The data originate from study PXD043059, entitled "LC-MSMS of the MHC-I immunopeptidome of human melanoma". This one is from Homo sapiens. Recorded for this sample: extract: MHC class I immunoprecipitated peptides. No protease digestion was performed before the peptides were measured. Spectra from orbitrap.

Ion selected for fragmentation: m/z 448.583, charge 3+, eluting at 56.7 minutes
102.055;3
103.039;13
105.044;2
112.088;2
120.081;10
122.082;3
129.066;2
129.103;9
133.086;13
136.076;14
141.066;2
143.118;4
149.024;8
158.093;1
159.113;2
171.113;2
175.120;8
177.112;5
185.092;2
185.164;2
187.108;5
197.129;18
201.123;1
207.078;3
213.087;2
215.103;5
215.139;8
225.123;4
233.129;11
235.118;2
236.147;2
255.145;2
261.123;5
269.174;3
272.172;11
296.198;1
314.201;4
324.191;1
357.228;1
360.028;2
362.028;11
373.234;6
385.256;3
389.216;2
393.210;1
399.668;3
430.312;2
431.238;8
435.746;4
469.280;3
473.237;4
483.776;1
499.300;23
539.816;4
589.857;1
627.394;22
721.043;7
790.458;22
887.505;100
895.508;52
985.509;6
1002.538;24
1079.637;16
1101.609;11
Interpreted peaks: a1 (102.055); immonium R-NH3 (112.088); immonium Y (136.076); y1-NH3 (158.093); y1 (175.120); int DP-CO (185.092); int VD-CO (187.108); int DP (213.087); int VD (215.103); a2 (215.139); b2-H2O (225.123); int PY-CO (233.129); y2-NH3 (255.145); int PY (261.123); y2 (272.172); y5++ (314.201); b3-H2O (324.191); y3 (385.256); int PYK (389.216); y7-NH3++ (435.746); y4 (499.300); y5 (627.394); y6 (790.458); y7 (887.505); y8-NH3 (985.509); y8 (1002.538); y9 (1101.609)
Leading candidate: ELVDPYKNLPR
Confidence: 0.99
Chemical formula: C61H98N16O18; Explained intensity: 57%; Bond coverage: 9 of 10; Protein: Large neutral amino acids transporter small subunit 2 (SLC7A8, Q9UHI5); Observed mass: 1342.727 Da